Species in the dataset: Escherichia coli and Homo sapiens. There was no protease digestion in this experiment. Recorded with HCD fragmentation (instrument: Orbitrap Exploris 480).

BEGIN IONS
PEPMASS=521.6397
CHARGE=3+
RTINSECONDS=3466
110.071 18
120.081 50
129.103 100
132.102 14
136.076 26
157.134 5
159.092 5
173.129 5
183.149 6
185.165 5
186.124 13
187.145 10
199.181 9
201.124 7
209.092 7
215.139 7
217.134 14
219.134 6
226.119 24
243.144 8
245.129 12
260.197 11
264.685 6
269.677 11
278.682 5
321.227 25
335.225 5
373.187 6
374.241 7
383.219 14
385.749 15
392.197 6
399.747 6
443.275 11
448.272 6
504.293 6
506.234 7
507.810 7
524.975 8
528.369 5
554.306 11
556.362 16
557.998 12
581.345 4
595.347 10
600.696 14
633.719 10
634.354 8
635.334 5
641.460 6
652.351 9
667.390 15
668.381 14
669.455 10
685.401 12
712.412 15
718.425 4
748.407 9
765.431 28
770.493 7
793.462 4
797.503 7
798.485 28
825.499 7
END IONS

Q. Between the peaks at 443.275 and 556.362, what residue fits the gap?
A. A residue mass of 113.084, that of leucine or isoleucine (L/I), matches the observed gap of 113.087.

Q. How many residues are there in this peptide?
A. 13 residues.

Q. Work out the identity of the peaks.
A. y1 +L at 132.102, y2 +K at 260.197, y3 +N at 374.241, y5 +FF at 668.381, y6 +P at 765.431, y6²⁺ at 383.219, b4 at 443.275, b5 +L at 556.362, b5²⁺ at 278.682, b6²⁺ +I at 335.225, b7 +E at 798.485, b7²⁺ at 399.747, b8²⁺ +P at 448.272, b10²⁺ +FF at 595.347, y6-NH3 at 748.407, b5-H2O²⁺ at 269.677, a7 at 770.493, internal PFF at 392.197, imm. F at 120.081

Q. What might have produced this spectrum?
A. ARSKLIEPFFNKL (99%)

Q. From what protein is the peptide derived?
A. Poly(A)-specific ribonuclease PARN (PARN, O95453, Homo sapiens), residues 410 to 422.

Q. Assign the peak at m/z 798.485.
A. mz=798.485; ion=b7; description=the first 7 residues (ARSKLIE), charge 1+